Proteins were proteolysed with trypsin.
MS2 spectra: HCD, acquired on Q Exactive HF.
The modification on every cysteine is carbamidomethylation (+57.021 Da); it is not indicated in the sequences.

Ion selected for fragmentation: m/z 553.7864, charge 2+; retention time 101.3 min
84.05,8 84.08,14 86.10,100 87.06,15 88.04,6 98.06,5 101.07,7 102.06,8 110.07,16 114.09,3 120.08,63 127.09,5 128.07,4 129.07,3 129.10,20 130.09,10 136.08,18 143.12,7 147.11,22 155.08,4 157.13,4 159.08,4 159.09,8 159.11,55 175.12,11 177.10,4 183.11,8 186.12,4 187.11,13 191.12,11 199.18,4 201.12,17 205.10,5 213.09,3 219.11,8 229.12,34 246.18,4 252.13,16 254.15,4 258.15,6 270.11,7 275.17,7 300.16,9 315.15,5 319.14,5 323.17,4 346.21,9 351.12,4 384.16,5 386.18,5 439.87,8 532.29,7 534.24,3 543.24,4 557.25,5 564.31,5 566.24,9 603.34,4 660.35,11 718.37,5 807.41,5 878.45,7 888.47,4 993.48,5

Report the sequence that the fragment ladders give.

Precursor (2+) at m/z 553.7864: neutral mass 1105.558 Da.

y series from the C-terminal end, starting value H2O + H+ (19.018):
y1 147.11: +128.09 = K
y2 275.17: +128.06 = Q
y3 346.21: +71.04 = A
y4 532.29: +186.08 = W
y ion 660.35: +128.06 = a gap (could be Q, or A + G, in either order)
y ion 807.41: +147.06 = F
y ion 878.45: +71.04 = A
y ion 993.48: +115.03 = D
Step from the final y ion to the whole peptide (MH+): 113.09 = L/I

Starting from a proton (1.007), the b series reads from the N-terminus:
b2 229.12: +228.11 = a gap (could be D + L/I, or E + V, or M + P, in either order)
b3 300.16: +71.04 = A

Partial sequence: LDAF[gap 128.06]WAQK. Any L could be I.

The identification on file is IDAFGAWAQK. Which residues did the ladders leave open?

128.06 = GA (calculated 128.059)
Total: 1105.556 Da calculated, 1105.558 Da from the precursor.

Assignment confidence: firm, 99%
Assigned peaks: 84.05 (immonium Q-NH3), 84.08 (immonium K-NH3), 86.10 (immonium L/I), 88.04 (immonium D), 101.07 (immonium Q), 120.08 (immonium F), 129.07 (int GA), 129.10 (y1-H2O), 130.09 (y1-NH3), 147.11 (y1), 159.09 (immonium W), 177.10 (int FG-CO), 191.12 (int AF-CO), 201.12 (a2), 205.10 (int FG), 219.11 (int AF), 229.12 (b2), 258.15 (y2-NH3), 275.17 (y2), 300.16 (b3), 315.15 (int GAW), 346.21 (y3), 386.18 (int WAQ), 532.29 (y4), 660.35 (y6), 807.41 (y7), 878.45 (y8), 993.48 (y9)